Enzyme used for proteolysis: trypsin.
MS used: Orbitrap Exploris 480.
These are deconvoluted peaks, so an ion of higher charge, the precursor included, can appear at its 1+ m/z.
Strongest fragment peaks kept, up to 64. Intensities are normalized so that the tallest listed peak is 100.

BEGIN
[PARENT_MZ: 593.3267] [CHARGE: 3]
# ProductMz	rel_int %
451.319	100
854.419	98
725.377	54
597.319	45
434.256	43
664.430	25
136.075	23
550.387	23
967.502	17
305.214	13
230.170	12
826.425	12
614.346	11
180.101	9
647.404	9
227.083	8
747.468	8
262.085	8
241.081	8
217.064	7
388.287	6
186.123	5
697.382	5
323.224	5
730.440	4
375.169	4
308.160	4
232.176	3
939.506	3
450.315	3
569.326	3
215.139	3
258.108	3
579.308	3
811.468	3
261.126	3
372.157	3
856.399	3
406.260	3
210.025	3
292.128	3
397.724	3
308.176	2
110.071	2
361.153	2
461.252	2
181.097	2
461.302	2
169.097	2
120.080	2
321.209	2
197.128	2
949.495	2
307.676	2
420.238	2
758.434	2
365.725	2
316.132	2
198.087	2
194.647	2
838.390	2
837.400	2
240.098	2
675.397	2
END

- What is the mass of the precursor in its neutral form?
  By the relation M = (m/z − 1.00728) × 3, M is 1776.958 Da.

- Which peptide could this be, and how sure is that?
  (+304.21)-EYQELM(+15.99)NVK(+304.21)
Match probability: 99%
Runners-up: none

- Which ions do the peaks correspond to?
  Y immonium (136.075), int. QE-18 (240.098), int. QE (258.108), int. LM(+15.99) (261.126), int. M(+15.99)N (262.085), int. YQ (292.128), tag ion (305.214), int. M(+15.99)NV (361.153), int. LM(+15.99)N (375.169), y(4)-17^2+ (397.724), a(1) (406.260), b(1) (434.256), y(1) (451.319), y(2) (550.387), a(2) (569.326), b(2)-18 (579.308), b(2) (597.319), y(3)-17 (647.404), y(3) (664.430), a(3) (697.382), b(3) (725.377), y(4)-64 (747.468), y(4) (811.468), a(4) (826.425), b(4)-17 (837.400), b(4) (854.419), a(5) (939.506), b(5)-18 (949.495), b(5) (967.502)

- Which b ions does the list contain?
  b1, b2, b3, b4 and b5.

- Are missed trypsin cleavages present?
  No, none.

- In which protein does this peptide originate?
  Keratin, type II cytoskeletal 75 (Krt75, Q6IG05), residues 424 to 432 (shared; other genes: 8).